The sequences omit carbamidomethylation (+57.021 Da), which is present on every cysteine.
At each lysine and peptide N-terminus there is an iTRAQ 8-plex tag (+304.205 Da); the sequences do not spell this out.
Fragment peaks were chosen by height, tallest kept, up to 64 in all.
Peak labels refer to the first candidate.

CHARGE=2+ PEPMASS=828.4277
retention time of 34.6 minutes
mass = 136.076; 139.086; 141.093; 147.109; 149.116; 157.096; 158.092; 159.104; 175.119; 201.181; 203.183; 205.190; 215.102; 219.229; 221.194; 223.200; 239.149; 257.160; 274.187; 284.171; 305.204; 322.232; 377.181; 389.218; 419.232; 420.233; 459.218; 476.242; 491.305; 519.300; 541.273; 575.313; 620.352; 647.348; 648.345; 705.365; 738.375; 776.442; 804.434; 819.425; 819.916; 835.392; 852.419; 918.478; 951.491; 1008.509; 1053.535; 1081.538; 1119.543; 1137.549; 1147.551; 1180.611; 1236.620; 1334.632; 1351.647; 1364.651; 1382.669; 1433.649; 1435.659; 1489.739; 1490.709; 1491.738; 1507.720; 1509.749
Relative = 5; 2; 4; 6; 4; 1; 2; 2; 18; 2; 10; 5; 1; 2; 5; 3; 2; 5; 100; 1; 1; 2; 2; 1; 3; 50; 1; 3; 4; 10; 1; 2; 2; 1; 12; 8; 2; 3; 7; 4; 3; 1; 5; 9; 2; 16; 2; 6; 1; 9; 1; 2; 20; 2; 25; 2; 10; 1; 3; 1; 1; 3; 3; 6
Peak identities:
- y(1), 175.119
- y(2), 274.187
- y(3), 389.218
- y(4), 476.242
- y(5), 575.313
- y(6), 738.375
- y(7), 852.419
- y(8), 951.491
- y(9), 1008.509
- y(10), 1137.549
- y(11), 1236.620
- b(1), 420.233
- b(2), 519.300
- b(3), 648.345
- b(4), 705.365
- b(5), 804.434
- b(6), 918.478
- b(7), 1081.538
- b(8), 1180.611
- b(10), 1382.669
- y(1)-NH3, 158.092
- y(2)-NH3, 257.160
- y(4)-NH3, 459.218
- y(7)-NH3, 835.392
- y(10)-H2O, 1119.543
- b(10)-H2O, 1364.651
- a(2), 491.305
- a(3), 620.352
- a(5), 776.442
- parent-H2O++, 819.425
- parent-NH3++, 819.916
- internal GV, 157.096
- internal DV, 215.102
- internal VNY, 377.181
- immonium Y, 136.076
Matches:
#1 DVEGVNYVSDVR [high]
Mods: only the fixed ones
Share of listed intensity explained: 75%
From protein: Dipeptidyl peptidase 1 (C7M84_019188, A0A423SFG7)
Position in protein: 228-239
Taxon: Penaeus vannamei
Precursor neutral mass: 1654.841 Da

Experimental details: The sample was sourced from Penaeus vannamei. Sample conditions: material: hepatopancreas; treatment: white spot syndrome virus infection; time: 12 h post infection. Protease: trypsin. Note that the instrument was Q Exactive HF.